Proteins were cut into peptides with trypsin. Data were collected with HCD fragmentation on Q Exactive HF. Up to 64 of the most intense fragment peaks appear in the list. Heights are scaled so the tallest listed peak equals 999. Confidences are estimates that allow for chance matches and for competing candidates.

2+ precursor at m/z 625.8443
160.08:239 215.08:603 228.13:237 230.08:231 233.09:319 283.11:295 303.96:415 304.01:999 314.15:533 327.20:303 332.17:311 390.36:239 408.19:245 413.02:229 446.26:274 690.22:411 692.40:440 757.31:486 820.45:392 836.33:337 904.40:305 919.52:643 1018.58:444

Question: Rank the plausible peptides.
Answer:
  MTVVQVFIADK	0.99

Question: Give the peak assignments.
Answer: y4+ (446.26); y6+ (692.40); y7+ (820.45); y8+ (919.52); y9+ (1018.58); b2+ (233.09); b3+ (332.17); b2-H2O+ (215.08); b3-H2O+ (314.15); internal VQ (228.13); internal VVQ (327.20)

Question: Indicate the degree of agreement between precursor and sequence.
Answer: 0.0 ppm, based on a calculated m/z of 625.8443.

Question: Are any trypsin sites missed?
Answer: None.